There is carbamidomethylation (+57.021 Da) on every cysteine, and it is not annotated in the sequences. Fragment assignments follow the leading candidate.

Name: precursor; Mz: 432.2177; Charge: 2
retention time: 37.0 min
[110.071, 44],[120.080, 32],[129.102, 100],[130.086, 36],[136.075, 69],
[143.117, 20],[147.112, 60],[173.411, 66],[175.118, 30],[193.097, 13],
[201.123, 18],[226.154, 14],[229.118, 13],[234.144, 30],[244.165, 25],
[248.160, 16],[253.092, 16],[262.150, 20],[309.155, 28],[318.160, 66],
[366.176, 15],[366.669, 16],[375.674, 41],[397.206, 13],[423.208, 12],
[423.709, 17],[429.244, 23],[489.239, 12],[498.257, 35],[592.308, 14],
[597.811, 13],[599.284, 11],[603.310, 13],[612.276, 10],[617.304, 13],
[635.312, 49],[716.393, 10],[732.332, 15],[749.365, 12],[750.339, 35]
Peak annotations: y1 +K = 147.112 | y2 +S = 234.144 | y3 +Y = 397.206 | y4 +T = 498.257 | y5 +H = 635.312 | y5^2+ = 318.160 | y6 +D = 750.339 | y6^2+ = 375.674 | b2 +LD = 229.118 | b3 +H = 366.176 | y1-18 = 129.102 | y1-17 = 130.086 | y5-18 = 617.304 | y5-18^2+ = 309.155 | y6-18 = 732.332 | y6-18^2+ = 366.669 | b5-18 = 612.276 | a2 = 201.123 | prec-18^2+ = 423.208 | int(DH) = 253.092 | imm. H = 110.071 | imm. Y = 136.075
Call: LDHTYSK
Estimated confidence: 0.99
Close rivals: none in contention
Formula: C38H58N10O13; Precursor error: +2.7 ppm; Matched intensity: 67%; Backbone bonds with an ion: 6 of 6; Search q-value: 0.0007; Protein: Actin-like protein 6B (ACTL6B, O94805); Residues: 100-106; Observed mass: 862.421 Da

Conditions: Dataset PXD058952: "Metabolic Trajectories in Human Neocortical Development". Sample source (organism): Homo sapiens. The proteins were cleaved with trypsin. The mass spectrometer used was Orbitrap Fusion, with HCD as the fragmentation method.